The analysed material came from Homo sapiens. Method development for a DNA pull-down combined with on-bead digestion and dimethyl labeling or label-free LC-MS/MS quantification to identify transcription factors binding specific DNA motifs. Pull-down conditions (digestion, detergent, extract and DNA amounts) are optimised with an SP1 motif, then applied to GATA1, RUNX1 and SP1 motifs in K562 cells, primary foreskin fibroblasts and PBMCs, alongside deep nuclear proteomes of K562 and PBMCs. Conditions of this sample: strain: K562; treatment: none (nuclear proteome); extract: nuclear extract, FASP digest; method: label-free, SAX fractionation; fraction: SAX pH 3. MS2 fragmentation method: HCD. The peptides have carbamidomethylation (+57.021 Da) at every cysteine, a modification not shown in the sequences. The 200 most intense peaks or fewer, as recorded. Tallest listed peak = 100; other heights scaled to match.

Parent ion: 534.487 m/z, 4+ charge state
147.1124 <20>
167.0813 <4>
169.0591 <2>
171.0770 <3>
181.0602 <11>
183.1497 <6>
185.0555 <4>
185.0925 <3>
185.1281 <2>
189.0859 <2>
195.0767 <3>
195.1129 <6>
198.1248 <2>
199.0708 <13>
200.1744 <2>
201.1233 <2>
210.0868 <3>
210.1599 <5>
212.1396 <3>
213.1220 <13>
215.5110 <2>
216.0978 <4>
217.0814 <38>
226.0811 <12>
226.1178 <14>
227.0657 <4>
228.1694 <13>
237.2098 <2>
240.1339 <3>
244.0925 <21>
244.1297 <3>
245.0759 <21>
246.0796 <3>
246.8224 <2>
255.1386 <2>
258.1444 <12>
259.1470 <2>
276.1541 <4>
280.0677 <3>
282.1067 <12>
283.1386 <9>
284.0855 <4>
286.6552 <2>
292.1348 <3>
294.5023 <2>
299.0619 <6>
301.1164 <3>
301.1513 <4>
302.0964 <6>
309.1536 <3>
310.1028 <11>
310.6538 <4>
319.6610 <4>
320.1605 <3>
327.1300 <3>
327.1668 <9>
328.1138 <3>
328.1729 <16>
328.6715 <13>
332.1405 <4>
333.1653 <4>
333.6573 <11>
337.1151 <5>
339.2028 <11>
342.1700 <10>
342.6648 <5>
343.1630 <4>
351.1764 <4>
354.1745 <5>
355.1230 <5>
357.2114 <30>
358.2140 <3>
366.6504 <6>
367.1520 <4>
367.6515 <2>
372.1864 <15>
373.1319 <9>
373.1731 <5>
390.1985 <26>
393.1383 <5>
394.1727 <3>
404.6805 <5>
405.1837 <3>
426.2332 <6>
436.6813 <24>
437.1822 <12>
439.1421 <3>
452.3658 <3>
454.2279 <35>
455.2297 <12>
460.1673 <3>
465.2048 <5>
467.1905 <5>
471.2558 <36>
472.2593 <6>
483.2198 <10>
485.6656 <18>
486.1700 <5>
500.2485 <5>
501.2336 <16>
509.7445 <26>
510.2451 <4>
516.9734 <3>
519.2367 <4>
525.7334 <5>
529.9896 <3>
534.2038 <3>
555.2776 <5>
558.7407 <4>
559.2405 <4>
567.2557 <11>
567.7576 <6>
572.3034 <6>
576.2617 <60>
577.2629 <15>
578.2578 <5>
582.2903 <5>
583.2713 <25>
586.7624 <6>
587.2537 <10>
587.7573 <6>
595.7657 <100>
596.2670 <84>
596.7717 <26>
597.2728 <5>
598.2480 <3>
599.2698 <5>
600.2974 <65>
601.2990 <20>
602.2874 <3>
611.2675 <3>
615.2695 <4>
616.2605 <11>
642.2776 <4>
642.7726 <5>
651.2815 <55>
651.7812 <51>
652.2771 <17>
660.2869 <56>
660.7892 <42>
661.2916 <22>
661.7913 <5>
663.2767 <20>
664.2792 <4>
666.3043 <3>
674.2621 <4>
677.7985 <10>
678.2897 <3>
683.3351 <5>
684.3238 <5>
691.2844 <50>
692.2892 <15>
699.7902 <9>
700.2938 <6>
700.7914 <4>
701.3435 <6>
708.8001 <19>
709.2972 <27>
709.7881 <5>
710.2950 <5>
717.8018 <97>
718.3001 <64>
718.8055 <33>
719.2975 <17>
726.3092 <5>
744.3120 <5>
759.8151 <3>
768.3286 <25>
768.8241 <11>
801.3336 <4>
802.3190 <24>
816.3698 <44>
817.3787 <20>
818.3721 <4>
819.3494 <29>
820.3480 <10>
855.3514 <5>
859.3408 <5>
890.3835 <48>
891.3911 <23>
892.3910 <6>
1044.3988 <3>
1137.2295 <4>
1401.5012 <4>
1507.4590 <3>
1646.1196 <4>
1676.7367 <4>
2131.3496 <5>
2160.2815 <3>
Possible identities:
1. KVENETDEGDKAQDGENEK, almost certain, 99%
Elemental formula: C84H135N25O40
Theoretical neutral mass: 2133.9298 Da
Explained intensity: 76%
Species: Homo sapiens
Assignments: y1 = 147.1124; internal TD-CO = 189.0859; internal TD-H2O = 199.0708; a2 = 200.1744; b2-H2O = 210.1599; internal EN-CO = 216.0978; internal TD = 217.0814; internal EN-H2O = 226.0811; internal DE-H2O = 227.0657; b2 = 228.1694; internal EN = 244.0925; internal DK = 244.1297; internal DE = 245.0759; internal DE M+1 = 246.0796; y2-H2O = 258.1444; y2-H2O M+1 = 259.1470; y2 = 276.1541; internal DEG-H2O = 284.0855; b5-NH3^2 = 292.1348; internal GDK = 301.1513; internal DEG = 302.0964; b3-H2O = 339.2028; b6-H2O^2 = 342.1700; b6-NH3^2 = 342.6648; internal VEN = 343.1630; b6^2 = 351.1764; internal ENE-H2O = 355.1230; b3 = 357.2114; b3 M+1 = 358.2140; y3-H2O = 372.1864; internal ENE = 373.1319; y3-NH3 = 373.1731; y3 = 390.1985; b4-NH3 = 454.2279; b4-NH3 M+1 = 455.2297; internal NETD = 460.1673; b4 = 471.2558; b4 M+1 = 472.2593; y4-H2O = 501.2336; y9^2 = 509.7445; y9^2 M+1 = 510.2451; y4 = 519.2367; precursor-H2O^4 = 529.9896; y10-NH3^2 = 558.7407; b10^2 = 559.2405; y10^2 = 567.2557; y10^2 M+1 = 567.7576; a5 = 572.3034; y5 = 576.2617; y5 M+1 = 577.2629; b5-H2O = 582.2903; b5-NH3 = 583.2713; y11-H2O^2 = 586.7624; y11-NH3^2 = 587.2537; y11-NH3^2 M+1 = 587.7573; y11^2 = 595.7657; y11^2 M+1 = 596.2670; y11^2 M+2 = 596.7717; y11^2 M+3 = 597.2728; b5 = 600.2974; b5 M+1 = 601.2990; y12-H2O^2 = 651.2815; y12-H2O^2 M+1 = 651.7812; y12-H2O^2 M+2 = 652.2771; y12^2 = 660.2869; y12^2 M+1 = 660.7892; y12^2 M+2 = 661.2916; y12^2 M+3 = 661.7913; y6-NH3 = 674.2621; b6-H2O = 683.3351; b6-NH3 = 684.3238; y6 = 691.2844; y6 M+1 = 692.2892; b6 = 701.3435; y13-H2O^2 = 708.8001; y13-NH3^2 = 709.2972; y13^2 = 717.8018; y13^2 M+1 = 718.3001; y13^2 M+2 = 718.8055; y14-NH3^2 = 759.8151; y14^2 = 768.3286; y14^2 M+1 = 768.8241; y7-H2O = 801.3336; y7-NH3 = 802.3190; b7 = 816.3698; b7 M+1 = 817.3787; y7 = 819.3494; y7 M+1 = 820.3480; y8 = 890.3835; y8 M+1 = 891.3911; y8 M+2 = 892.3910